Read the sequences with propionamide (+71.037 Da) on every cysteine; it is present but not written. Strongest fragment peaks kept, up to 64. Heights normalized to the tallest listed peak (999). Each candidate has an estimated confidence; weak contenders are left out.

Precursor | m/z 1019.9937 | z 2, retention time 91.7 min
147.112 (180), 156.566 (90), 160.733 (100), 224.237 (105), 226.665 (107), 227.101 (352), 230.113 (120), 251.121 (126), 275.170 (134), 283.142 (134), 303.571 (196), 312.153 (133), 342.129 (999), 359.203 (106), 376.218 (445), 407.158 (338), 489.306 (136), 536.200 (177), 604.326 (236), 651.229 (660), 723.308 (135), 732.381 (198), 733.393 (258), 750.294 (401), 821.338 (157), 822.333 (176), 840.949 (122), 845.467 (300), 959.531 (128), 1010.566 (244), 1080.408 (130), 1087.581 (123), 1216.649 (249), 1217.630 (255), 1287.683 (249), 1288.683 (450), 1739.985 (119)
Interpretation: FYPEDVAEELIQDITQK via the M+1 peak, probability 55%
Interpreted peaks:
342.129,PED internal
1288.683,y11 isotope
376.218,y3
845.467,y7
1216.649,y10
1287.683,y11
604.326,y5
732.381,y6
147.112,y1
489.306,y4
283.142,a2
275.170,y2
1087.581,y9

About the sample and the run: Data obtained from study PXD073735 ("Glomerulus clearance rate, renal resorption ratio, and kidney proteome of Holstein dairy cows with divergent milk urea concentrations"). organism=Bos taurus. Conditions of this sample: strain: German Holstein; material: kidney cortex and medulla; medium: total mixed ration, 15% crude protein. Digestion: trypsin. The experiment used Q Exactive HF as its mass spectrometer.